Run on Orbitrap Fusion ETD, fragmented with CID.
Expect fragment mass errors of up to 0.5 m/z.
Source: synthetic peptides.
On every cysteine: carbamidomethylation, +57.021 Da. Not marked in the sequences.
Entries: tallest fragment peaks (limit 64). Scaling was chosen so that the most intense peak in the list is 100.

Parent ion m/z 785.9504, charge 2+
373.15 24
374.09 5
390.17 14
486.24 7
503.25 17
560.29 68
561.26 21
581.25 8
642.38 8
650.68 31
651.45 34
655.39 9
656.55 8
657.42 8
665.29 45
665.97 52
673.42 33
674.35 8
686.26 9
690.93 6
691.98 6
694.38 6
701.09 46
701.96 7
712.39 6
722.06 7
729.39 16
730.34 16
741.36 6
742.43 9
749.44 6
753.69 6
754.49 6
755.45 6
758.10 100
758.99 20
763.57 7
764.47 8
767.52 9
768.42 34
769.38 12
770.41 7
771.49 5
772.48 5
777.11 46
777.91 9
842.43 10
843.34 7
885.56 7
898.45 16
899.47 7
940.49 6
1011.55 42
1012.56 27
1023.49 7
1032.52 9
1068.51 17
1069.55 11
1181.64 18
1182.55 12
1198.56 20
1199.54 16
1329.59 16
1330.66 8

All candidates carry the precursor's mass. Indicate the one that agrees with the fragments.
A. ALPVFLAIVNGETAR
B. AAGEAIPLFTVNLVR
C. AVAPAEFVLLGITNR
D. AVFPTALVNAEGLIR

C. Ion types: b and y; matched: 3 for A, 2 for B, 15 for C and 2 for D.

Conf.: 0.99
Peak annotations:
560.29	y5
777.11	parent-H2O(2+)
701.09	y13(2+)
665.29	y12(2+)
1011.55	b10
673.42	y6
1012.56	b10 13C
373.15	y3-NH3
561.26	y5 13C
1181.64	b12
503.25	y4
1068.51	b11
898.45	b9
1329.59	y12
390.17	y3
1182.55	b12 13C
1069.55	b11 13C
655.39	y6-H2O
1032.52	y9
686.26	b7
1330.66	y12 13C
581.25	y10(2+)
674.35	y6 13C
885.56	y8
899.47	b9 13C
486.24	y4-NH3
741.36	y14-H2O(2+)
374.09	y3-NH3 13C